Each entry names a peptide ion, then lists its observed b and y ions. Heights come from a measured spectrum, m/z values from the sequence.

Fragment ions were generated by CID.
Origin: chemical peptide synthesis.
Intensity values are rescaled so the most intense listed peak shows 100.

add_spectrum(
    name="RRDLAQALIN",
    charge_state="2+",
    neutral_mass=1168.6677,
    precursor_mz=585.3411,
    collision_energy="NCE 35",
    m_z=[246.145,313.210,359.229,370.712,406.230,428.236,430.266,462.772,507.291,519.314,541.320,558.325,612.358,629.362,740.416,742.446,857.473],
    abundance=[10,14,5,19,24,19,5,76,10,100,29,29,10,5,5,10,10],
    ion=["y2","b2","y3","b6 2+","b7 2+","b3","y4","b8 2+","y9 2+","b9 2+","b4","y5","b5","y6","b6","y7","y8"]
)

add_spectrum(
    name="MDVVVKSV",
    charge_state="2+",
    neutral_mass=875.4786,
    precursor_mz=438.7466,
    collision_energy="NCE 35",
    m_z=[205.118,247.075,315.713,333.213,346.143,373.226,380.207,432.282,445.212,531.350,544.280,630.419,672.375,745.445,759.407],
    abundance=[20,78,10,29,70,2,34,49,13,98,29,100,13,36,13],
    ion=["y2","b2","y6 2+","y3","b3","y7 2+","b7 2+","y4","b4","y5","b5","y6","b6","y7","b7"]
)

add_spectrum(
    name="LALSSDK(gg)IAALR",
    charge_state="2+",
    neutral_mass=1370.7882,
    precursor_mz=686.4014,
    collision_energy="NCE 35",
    m_z=[288.203,298.213,359.240,385.245,393.253,430.277,450.767,471.766,472.277,494.283,537.799,542.803,543.361,587.304,594.341,629.859,785.499,829.441,900.526,942.525,987.558,1013.563,1074.590,1084.600,1187.674,1197.684],
    abundance=[17,7,38,8,2,55,3,2,2,11,47,1,34,8,100,43,26,16,29,26,43,30,56,15,8,22],
    ion=["y2","b3","y3","b4","y6 2+","y4","y7 2+","b8 2+","b5","y8 2+","y9 2+","b10 2+","y5","b6","y10 2+","y11 2+","y6","b7","y7","b8","y8","b9","y9","b10","y10","b11"]
)

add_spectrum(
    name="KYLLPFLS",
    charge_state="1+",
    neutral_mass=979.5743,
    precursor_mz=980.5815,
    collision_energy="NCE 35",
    m_z=[405.250,463.255,518.334,576.339,615.386,689.423,762.455,852.487,875.539],
    abundance=[5,18,53,9,2,2,16,3,100],
    ion=["b3","y4","b4","y5","b5","y6","b6","y7","b7"]
)

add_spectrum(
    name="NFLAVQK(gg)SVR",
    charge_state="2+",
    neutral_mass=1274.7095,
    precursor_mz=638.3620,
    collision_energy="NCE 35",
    m_z=[262.119,274.187,361.219,375.203,415.746,446.240,458.256,507.806,545.308,551.306,581.341,603.357,673.367,731.416,830.484,901.521,915.505,1002.537,1014.605,1101.605],
    abundance=[24,12,35,64,4,35,1,65,24,7,36,43,10,68,71,100,20,10,45,16],
    ion=["b2","y2","y3","b3","y6 2+","b4","b7 2+","y8 2+","b5","b9 2+","y9 2+","y4","b6","y5","y6","y7","b7","b8","y8","b9"]
)

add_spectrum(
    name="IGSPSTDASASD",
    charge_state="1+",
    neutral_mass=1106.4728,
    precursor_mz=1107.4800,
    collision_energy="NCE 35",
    m_z=[543.277,565.210,658.304,666.258,729.341,753.290,816.373,850.342,887.411,937.375,974.443,994.396],
    abundance=[2,3,19,5,17,4,17,100,37,35,21,4],
    ion=["b6","y6","b7","y7","b8","y8","b9","y9","b10","y10","b11","y11"]
)

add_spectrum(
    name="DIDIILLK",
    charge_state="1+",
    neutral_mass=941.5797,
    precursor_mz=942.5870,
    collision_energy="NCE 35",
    m_z=[344.145,373.281,457.229,486.365,570.313,599.449,683.397,714.476,796.482,827.560],
    abundance=[26,19,60,18,94,34,100,7,22,14],
    ion=["b3","y3","b4","y4","b5","y5","b6","y6","b7","y7"]
)

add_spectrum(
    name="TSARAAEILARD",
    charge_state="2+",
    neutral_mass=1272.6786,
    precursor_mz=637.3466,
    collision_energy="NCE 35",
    m_z=[290.146,344.175,361.183,400.717,416.225,457.259,474.267,487.262,492.777,507.788,543.307,558.299,570.828,586.823,587.351,687.342,716.394,787.431,800.426,858.468,913.510,984.547],
    abundance=[3,6,7,2,12,5,11,3,2,3,8,17,100,1,50,42,12,21,23,35,22,15],
    ion=["y2","b7 2+","y3","b8 2+","b4","b9 2+","y4","b5","b10 2+","y9 2+","y10 2+","b6","b11 2+","y11 2+","y5","b7","y6","y7","b8","y8","b9","b10"]
)

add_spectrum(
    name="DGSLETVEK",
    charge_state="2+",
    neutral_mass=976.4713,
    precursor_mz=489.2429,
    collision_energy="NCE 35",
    m_z=[147.113,173.056,260.088,276.155,359.703,373.172,375.224,403.219,431.729,476.271,502.214,603.262,605.314,702.330,718.398,805.430,831.373],
    abundance=[5,10,33,12,4,13,9,19,5,39,9,3,100,6,72,26,16],
    ion=["y1","b2","b3","y2","y6 2+","b4","y3","y7 2+","y8 2+","y4","b5","b6","y5","b7","y6","y7","b8"]
)

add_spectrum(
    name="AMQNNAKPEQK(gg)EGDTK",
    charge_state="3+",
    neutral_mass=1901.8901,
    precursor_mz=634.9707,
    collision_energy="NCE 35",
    m_z=[203.085,248.160,331.143,379.684,396.198,420.209,428.211,445.186,492.732,524.749,549.251,556.761,559.229,573.275,672.841,677.830,729.863,742.352,758.361,786.884,791.389,828.376,850.914,855.414,919.448,984.457,1048.491,1145.543],
    abundance=[9,24,6,4,5,5,7,5,2,1,7,20,1,100,8,3,36,8,49,68,5,48,40,2,3,2,1,9],
    ion=["b2","y2","b3","b7 2+","y6 2+","y4","b8 2+","b4","b9 2+","y8 2+","y5","b10 2+","b5","y9 2+","y11 2+","b11 2+","y12 2+","b12 2+","b7","y13 2+","y6","b14 2+","y14 2+","b8","y7","b9","y8","y9"]
)

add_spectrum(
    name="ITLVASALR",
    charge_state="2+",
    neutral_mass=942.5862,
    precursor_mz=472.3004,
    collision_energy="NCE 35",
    m_z=[175.119,215.139,288.203,328.223,359.240,365.235,415.758,427.292,446.272,498.329,517.309,585.361,616.378,656.398,729.462,769.482,830.509],
    abundance=[3,32,4,19,8,11,2,56,26,12,99,3,49,2,100,3,5],
    ion=["y1","b2","y2","b3","y3","y7 2+","y8 2+","b4","y4","b5","y5","b6","y6","b7","y7","b8","y8"]
)